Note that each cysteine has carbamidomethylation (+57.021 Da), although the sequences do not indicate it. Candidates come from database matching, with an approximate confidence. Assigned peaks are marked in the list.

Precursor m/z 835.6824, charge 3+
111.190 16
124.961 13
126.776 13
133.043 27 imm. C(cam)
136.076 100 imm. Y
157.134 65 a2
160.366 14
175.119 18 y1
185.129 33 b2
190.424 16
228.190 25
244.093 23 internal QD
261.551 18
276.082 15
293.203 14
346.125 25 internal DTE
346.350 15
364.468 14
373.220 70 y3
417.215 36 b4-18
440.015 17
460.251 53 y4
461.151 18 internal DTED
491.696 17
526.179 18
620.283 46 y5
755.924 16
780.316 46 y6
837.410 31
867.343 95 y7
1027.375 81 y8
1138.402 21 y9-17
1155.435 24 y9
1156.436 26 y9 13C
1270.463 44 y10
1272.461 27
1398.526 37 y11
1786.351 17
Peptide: ALYSIDTEDVQDQCSCCSPTR
Certainty: firm
Mods: only the fixed ones; Formula: C99H157N29O41S3; Mass error: -0.0 ppm; Share of listed intensity explained: 74%; Observed mass: 2504.025 Da; Order not shown by the fragments: A1-L2, Y3-V10, P19-T20

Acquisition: Enzyme: trypsin. The measurements were made on Q Exactive.